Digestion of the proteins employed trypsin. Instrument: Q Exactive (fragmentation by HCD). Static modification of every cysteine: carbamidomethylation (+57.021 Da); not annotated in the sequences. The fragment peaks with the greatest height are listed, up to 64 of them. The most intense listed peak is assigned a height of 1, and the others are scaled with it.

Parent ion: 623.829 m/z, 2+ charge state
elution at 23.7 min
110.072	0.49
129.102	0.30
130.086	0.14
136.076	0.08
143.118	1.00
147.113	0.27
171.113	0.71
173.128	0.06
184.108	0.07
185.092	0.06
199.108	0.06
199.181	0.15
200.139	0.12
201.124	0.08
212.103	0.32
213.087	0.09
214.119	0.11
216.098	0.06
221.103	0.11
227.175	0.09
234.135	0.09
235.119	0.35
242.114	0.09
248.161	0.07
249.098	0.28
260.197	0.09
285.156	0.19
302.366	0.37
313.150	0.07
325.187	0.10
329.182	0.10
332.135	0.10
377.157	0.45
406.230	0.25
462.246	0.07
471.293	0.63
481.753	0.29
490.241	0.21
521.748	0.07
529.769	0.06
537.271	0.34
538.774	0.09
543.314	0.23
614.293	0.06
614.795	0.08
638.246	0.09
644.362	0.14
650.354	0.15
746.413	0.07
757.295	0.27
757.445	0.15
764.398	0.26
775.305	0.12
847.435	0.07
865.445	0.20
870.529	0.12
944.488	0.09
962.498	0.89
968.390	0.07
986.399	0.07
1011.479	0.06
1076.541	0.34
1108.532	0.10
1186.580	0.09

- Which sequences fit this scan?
  AVNPTNIMGTTK (confident)

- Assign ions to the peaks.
  143.118 a2; 962.498 y9; 171.113 b2; 1076.541 y10; 537.271 y5; 212.103 internal NP; 129.102 y1-H2O; 481.753 y9^2; 147.113 y1; 764.398 y7; 406.230 y4; 865.445 y8; 285.156 b3; 650.354 y6; 130.086 y1-NH3; 214.119 internal VN; 329.182 internal TNI; 538.774 y10^2; 944.488 y9-H2O; 313.150 internal NPT; 184.108 internal NP-CO; 248.161 y2; 847.435 y8-H2O; 529.769 y10-H2O^2; 199.108 internal PT; 216.098 internal TN; 614.293 internal PTNIMG
Likely co-fragmented peptide: HPDFYDPNIK, charge 2, m/z 623.30; its peaks: 235.119 b2; 260.197 y2; 471.293 y4; 775.305 b6; 986.399 b8; 1011.479 y8; 1108.532 y9